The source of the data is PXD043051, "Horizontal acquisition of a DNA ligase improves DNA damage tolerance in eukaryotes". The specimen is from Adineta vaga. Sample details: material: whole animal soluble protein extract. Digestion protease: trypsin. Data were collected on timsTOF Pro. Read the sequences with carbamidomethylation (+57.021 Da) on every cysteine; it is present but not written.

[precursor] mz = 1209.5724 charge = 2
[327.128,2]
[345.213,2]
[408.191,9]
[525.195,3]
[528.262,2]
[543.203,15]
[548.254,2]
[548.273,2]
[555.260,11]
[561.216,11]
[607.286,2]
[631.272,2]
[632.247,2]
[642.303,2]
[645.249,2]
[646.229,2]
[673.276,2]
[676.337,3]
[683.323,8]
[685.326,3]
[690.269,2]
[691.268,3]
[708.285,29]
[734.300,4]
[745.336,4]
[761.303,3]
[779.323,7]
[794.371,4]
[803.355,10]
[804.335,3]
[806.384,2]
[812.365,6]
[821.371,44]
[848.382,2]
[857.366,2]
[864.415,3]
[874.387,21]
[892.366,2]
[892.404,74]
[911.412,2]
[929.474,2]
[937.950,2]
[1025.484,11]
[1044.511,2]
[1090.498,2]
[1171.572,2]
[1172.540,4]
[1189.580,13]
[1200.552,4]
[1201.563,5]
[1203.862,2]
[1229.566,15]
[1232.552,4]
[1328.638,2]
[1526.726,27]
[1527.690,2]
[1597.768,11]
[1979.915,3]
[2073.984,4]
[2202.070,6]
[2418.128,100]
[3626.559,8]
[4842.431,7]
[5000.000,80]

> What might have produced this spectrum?
ETQSEFVAPTVGFNVEQFTCK [almost certain, 99%]

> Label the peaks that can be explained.
408.19 = y3 | 555.26 = y4 | 683.32 = y5 | 803.36 = b7-H2O | 804.34 = b7-NH3 | 812.37 = y6 | 821.37 = b7 | 864.42 = a8 | 874.39 = b8-H2O | 892.40 = b8 | 1025.48 = y8 | 1090.50 = b10 | 1171.57 = b11-H2O | 1172.54 = y9 | 1189.58 = b11 | 1200.55 = precursor-H2O^2 | 1229.57 = y10 | 1328.64 = y11 | 1526.73 = y13 | 1597.77 = y14 | 2418.13 = precursor

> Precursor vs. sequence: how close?
The m/z should be 1209.5677 in theory, so the error is +3.9 ppm.

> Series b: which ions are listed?
b7, b8, b10 and b11.

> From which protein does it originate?
ADP-ribosylation factor-like protein 6 (XAT740_LOCUS58196, A0A816G156, Adineta ricciae), residues 41 to 61.

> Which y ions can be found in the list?
y3, y4, y5, y6, y8, y9, y10, y11, y13 and y14.